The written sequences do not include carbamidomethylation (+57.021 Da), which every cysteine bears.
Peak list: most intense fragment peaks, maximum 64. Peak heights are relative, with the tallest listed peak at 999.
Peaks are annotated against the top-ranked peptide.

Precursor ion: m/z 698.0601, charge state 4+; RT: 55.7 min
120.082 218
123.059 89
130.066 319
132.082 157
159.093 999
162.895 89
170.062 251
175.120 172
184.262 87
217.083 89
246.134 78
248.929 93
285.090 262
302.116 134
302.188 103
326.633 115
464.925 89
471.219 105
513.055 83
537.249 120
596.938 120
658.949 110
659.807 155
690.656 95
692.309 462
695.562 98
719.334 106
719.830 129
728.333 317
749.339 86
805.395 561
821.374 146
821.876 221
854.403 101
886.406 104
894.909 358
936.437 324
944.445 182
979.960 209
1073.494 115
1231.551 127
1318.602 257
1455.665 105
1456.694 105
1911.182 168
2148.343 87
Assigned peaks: y1 +R at 175.12; y6 at 692.31; y7 +L at 805.40; y8 +M at 936.44; y9 +H at 1073.49; y9 2+ at 537.25; y12 +SSA at 1318.60; y12 2+ at 659.81; y13 +H at 1455.67; y13 2+ at 728.33; y14 2+ +W at 821.37; y15 2+ +F at 894.91; y15 3+ at 596.94; y16 2+ +V at 944.45; y17 2+ +A at 979.96; b2 +WD at 302.12; y13-H2O 2+ at 719.33; y15-NH3 2+ at 886.41; TD internal at 217.08; FWH internal at 471.22; immonium F at 120.08; immonium W at 159.09; y13-H2O 2+ isotope at 719.83; y14 2+ isotope at 821.88
ID: WDNTDAQAVFWHSSAHMLGEAMER (99%)
Modified residues: none; Elemental formula: C121H173N35O38S2; Monoisotopic mass: 2788.2122 Da; Precursor error: -0.3 ppm; Cleavages seen: 12 of 23; Protein match: threonine--tRNA ligase (LOC113502506, A0A7E5WGS5); Protein's organism: Trichoplusia ni; Measured neutral mass: 2788.211 Da; Order not fixed by the main ion series: W1-D2, N3-Q7, S13-A15, G19-E23

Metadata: The sample originates from Trichoplusia ni. Sample conditions: strain: High Five cells; material: purified recombinant human UBR4/KCMF1/CALM1 complex with copurified insect proteins; extract: HisTrap affinity and size-exclusion purification. Proteolysis: trypsin. Fragment spectra were generated by HCD and measured on Orbitrap Exploris 480.